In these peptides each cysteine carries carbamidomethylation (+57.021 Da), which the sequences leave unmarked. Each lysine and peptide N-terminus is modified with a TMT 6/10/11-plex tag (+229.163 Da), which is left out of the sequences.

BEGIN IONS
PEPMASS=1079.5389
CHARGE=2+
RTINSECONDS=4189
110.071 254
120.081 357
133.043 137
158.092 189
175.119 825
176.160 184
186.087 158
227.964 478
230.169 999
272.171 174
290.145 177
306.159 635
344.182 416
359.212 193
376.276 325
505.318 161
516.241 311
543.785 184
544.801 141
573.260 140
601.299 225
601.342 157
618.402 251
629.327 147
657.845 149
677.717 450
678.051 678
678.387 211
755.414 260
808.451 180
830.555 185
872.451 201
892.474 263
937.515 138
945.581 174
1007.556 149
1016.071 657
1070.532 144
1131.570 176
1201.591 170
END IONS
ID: SLEEETVNHEGVLADMR, low
Assignments: intact tag (230.169) | y1 (175.119) | y2 (306.159) | imm(H) (110.071) | y1-NH3 (158.092) | b8 (1131.570) | precursor-H2O^2 (1070.532)

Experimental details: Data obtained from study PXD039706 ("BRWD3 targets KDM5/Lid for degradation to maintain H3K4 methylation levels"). The sample comes from Drosophila melanogaster. Conditions of this sample: material: embryos; time: 18-24 h after egg laying; extract: anti-HA immunoprecipitation; mixed conditions: BRWD3-HA IP and Oregon-R control IP, 3 replicates each. The digesting enzyme was trypsin. Spectra were acquired by HCD fragmentation; the instrument was Orbitrap Fusion.